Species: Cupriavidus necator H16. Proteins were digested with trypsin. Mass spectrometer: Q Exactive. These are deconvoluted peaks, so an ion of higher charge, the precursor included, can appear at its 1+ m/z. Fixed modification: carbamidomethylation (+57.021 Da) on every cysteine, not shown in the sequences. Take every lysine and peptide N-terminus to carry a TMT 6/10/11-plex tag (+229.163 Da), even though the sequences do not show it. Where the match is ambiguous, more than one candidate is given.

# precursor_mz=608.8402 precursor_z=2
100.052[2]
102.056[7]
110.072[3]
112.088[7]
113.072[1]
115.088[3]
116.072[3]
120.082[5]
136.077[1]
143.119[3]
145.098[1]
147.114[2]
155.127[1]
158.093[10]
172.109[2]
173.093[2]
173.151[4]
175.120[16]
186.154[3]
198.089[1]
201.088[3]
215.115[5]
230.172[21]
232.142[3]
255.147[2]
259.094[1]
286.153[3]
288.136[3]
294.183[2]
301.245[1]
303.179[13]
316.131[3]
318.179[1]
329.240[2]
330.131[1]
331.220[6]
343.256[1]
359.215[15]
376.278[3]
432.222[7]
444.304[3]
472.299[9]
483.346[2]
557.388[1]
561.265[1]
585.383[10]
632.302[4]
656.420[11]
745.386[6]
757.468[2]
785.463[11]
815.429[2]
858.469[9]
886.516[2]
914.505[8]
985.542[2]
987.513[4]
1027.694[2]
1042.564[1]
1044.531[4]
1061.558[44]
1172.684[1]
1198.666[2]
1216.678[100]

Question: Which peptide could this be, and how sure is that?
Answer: EILAEEAGR (very high, 99%)

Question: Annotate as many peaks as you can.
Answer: 102.056 (imm E); 112.088 (imm R-NH3); 158.093 (y1-NH3); 175.120 (y1); 215.115 (y2-NH3); 230.172 (cleaved tag); 232.142 (y2); 286.153 (y3-NH3); 303.179 (y3); 330.131 (internal AEE); 331.220 (a1); 359.215 (b1); 432.222 (y4); 444.304 (a2); 472.299 (b2); 557.388 (a3); 561.265 (y5); 585.383 (b3); 632.302 (y6); 656.420 (b4); 745.386 (y7); 757.468 (a5); 785.463 (b5); 858.469 (y8); 886.516 (a6); 914.505 (b6); 985.542 (b7); 1042.564 (b8); 1216.678 (precursor)

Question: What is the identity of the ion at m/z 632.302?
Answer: The m/z 632.302 peak is y6, meaning the last 6 residues (AEEAGR), charge 1+.

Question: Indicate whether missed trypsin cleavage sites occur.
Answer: It has none.